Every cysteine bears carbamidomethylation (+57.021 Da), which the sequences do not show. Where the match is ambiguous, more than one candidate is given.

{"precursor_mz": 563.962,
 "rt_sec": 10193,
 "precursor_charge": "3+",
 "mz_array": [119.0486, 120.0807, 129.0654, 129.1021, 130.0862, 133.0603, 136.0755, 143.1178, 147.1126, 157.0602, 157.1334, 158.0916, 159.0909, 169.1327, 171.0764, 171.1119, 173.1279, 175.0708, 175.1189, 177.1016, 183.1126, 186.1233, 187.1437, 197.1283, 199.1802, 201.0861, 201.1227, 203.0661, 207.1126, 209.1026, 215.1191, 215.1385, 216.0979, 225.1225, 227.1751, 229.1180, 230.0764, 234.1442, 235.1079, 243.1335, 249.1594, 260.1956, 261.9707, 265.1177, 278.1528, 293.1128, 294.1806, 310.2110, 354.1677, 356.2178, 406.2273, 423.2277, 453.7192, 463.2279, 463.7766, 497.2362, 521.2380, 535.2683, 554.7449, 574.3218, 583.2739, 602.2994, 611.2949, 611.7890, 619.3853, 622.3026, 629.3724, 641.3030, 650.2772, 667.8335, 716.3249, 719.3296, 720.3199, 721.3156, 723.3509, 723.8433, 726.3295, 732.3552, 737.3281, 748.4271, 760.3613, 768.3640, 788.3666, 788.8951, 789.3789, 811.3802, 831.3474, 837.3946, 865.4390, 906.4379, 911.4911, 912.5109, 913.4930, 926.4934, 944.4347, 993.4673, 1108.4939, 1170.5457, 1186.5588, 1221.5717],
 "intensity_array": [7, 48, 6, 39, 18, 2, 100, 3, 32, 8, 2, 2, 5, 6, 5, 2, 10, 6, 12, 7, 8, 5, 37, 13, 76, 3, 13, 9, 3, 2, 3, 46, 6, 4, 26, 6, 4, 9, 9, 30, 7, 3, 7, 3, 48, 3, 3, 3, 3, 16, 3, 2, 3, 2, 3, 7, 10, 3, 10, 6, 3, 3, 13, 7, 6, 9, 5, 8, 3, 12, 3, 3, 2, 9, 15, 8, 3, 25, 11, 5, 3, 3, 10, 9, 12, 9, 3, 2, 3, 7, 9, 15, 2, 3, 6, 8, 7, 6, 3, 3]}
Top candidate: ILELIDSGKAEGADMK
Estimated probability: 0.99
Modifications: none | Elemental formula: C72H124N18O26S | Calculated mass: 1688.8655 Da | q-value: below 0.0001 | Source protein: Aldehyde dehydrogenase domain-containing protein (TRIADDRAFT_37388, B3RSM9) | Residues: 346-361 | Neutral mass: 1688.864 Da | Order not fixed by the main ion series: G8-K9, G12-D14
Assigned peaks: 147.1126 y_1 | 278.1528 y_2 | 521.2380 y_5 | 650.2772 y_6 | 721.3156 y_7 | 906.4379 y_9 | 453.7192 y_9^2 | 993.4673 y_10 | 497.2362 y_10^2 | 1108.4939 y_11 | 554.7449 y_11^2 | 1221.5717 y_12 | 611.2949 y_12^2 | 667.8335 y_13^2 | 732.3552 y_14^2 | 788.8951 y_15^2 | 227.1751 b_2 | 356.2178 b_3 | 129.1021 y_1-H2O | 130.0862 y_1-NH3 | 723.3509 y_14-H2O^2 | 723.8433 y_14-NH3^2 | 199.1802 a_2
Likely also present: GFAHIDFYDSEATSK [z=3] - 234.1442 y_2 | 406.2273 y_4 | 535.2683 y_5 | 622.3026 y_6 | 641.3030 b_6 | 737.3281 y_7 | 788.3666 b_7

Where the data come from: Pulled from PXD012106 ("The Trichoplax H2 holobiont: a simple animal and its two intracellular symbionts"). This one is from Trichoplax sp. H2. The sample: material: whole animals. The protease here was trypsin. How were the spectra acquired? On Q Exactive, using HCD.